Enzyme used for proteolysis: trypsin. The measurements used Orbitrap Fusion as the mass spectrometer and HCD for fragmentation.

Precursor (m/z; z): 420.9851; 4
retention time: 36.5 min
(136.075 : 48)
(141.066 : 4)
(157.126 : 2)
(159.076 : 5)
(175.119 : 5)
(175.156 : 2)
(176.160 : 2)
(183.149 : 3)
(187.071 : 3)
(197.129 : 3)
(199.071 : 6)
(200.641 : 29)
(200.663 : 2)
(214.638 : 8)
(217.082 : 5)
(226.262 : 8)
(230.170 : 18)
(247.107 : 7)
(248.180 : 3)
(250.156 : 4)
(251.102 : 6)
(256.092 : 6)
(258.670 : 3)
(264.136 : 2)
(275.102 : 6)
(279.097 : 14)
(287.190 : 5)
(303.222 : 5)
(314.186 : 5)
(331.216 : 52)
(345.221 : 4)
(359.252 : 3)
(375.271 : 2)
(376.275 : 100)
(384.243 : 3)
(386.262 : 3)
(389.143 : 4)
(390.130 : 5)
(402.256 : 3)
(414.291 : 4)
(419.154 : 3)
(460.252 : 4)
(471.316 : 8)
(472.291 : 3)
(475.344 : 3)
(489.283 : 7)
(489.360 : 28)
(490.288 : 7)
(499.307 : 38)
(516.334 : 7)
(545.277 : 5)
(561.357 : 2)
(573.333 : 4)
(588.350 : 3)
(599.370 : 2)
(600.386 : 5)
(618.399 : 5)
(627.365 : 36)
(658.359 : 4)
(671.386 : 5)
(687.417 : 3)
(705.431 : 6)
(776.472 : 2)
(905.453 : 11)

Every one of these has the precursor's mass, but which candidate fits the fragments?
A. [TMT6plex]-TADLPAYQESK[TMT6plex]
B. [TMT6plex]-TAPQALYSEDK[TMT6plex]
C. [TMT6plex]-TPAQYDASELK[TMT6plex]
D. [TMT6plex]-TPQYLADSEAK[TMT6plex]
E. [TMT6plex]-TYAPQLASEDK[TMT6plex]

Option C.

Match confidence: high, 99%
Fragment annotation: 136.075 -> Y immonium; 141.066 -> int AS-18; 159.076 -> int AS; 187.071 -> int DA; 199.071 -> int SE-18; 217.082 -> int SE; 230.170 -> intact tag; 251.102 -> int YD-28; 279.097 -> int YD; 303.222 -> a1; 331.216 -> b1; 359.252 -> y1-17; 376.275 -> y1; 471.316 -> a3; 489.360 -> y2; 499.307 -> b3; 599.370 -> a4; 600.386 -> y3-18; 618.399 -> y3; 627.365 -> b4; 687.417 -> y4-18; 705.431 -> y4; 776.472 -> y5; 905.453 -> b6